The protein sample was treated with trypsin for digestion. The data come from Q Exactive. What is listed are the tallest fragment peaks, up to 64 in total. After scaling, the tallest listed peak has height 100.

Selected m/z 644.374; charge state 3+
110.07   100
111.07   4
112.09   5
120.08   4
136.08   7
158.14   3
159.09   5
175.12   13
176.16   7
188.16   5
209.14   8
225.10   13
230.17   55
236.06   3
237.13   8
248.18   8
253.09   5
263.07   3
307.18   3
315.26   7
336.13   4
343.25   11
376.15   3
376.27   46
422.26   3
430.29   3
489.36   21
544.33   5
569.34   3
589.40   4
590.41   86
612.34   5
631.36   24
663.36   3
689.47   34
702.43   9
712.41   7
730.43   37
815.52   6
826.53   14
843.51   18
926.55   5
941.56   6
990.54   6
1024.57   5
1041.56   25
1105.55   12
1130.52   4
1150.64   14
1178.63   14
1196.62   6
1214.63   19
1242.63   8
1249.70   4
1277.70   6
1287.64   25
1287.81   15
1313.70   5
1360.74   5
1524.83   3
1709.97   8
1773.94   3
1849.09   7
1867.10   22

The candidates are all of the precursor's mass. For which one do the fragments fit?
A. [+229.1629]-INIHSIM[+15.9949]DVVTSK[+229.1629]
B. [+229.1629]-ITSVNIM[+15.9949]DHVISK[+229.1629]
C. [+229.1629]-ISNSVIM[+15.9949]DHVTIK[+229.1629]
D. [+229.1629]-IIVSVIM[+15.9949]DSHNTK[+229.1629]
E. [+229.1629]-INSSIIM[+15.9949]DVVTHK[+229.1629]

Option: C; peptide: [+229.1629]-ISNSVIM[+15.9949]DHVTIK[+229.1629]. A count of matched b and y ions gives 3 for A, 2 for B, 14 for C, 2 for D and 4 for E.

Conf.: very strong, 99%
Matched peaks: 376.27 is y1; 489.36 is y2; 590.41 is y3; 689.47 is y4; 826.53 is y5; 941.56 is y6; 343.25 is b1; 430.29 is b2; 544.33 is b3; 631.36 is b4; 730.43 is b5; 843.51 is b6; 990.54 is b7; 1242.63 is b9; 712.41 is b5-H2O; 926.55 is b7-CH4SO; 1178.63 is b9-CH4SO; 1277.70 is b10-CH4SO; 315.26 is a1; 702.43 is a5; 815.52 is a6; 1214.63 is a9; 209.14 is internal HV-CO; 225.10 is internal DH-CO; 237.13 is internal HV; 253.09 is internal DH; 263.07 is internal M[+15.9949]D; 376.15 is internal IM[+15.9949]D; 110.07 is imm(H); 230.17 is tag ion; 111.07 is imm(H) iso1